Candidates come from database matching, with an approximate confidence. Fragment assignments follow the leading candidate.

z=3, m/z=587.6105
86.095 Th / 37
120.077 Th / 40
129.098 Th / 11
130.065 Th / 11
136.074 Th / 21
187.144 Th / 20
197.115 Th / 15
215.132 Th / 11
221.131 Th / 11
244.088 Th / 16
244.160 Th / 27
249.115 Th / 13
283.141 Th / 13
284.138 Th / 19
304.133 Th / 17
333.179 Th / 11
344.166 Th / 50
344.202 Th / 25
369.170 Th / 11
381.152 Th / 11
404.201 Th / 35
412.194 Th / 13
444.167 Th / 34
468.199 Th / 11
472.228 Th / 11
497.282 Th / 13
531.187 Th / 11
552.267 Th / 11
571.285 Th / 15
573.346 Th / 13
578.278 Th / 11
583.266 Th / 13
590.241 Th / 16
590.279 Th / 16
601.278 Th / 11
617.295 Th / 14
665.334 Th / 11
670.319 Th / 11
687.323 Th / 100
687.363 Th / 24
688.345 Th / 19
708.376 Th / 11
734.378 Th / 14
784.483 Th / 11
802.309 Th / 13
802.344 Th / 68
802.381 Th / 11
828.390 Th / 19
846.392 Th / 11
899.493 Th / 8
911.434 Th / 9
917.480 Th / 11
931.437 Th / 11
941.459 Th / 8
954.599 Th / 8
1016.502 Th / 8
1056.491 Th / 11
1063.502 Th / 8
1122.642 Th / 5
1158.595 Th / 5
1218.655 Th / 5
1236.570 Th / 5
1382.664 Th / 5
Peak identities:
imm L/I: 86.095
imm Y: 136.074
a2: 187.144
int(PW): 284.138
y5++: 344.166
b3-H2O: 344.202
y3: 404.201
int(PWC(+57.02)): 444.167
y4: 590.279
b5-H2O: 670.319
y5: 687.323
b5: 688.345
y6: 802.344
b7-H2O: 828.390
b7: 846.392
b8-H2O: 941.459
y8: 1016.502
b9-H2O: 1056.491
y10: 1236.570
Proposed peptides: {"LTFYYGTIDPWC(+57.02)PK": "99%"}
Molecular formula: C85H117N17O22S
Monoisotopic mass: 1759.8280 Da
Explained intensity: 48%
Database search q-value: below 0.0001
Protein: Lipid droplet-associated hydrolase (LDAH, Q9H6V9)
Residues: 263-276
Protein's organism: Homo sapiens

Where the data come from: The sample is from Homo sapiens. Recorded for this sample: strain: 585A1 induced pluripotent stem cell line; material: cells. Proteins were digested with trypsin. The mass spectrometer was TripleTOF 5600.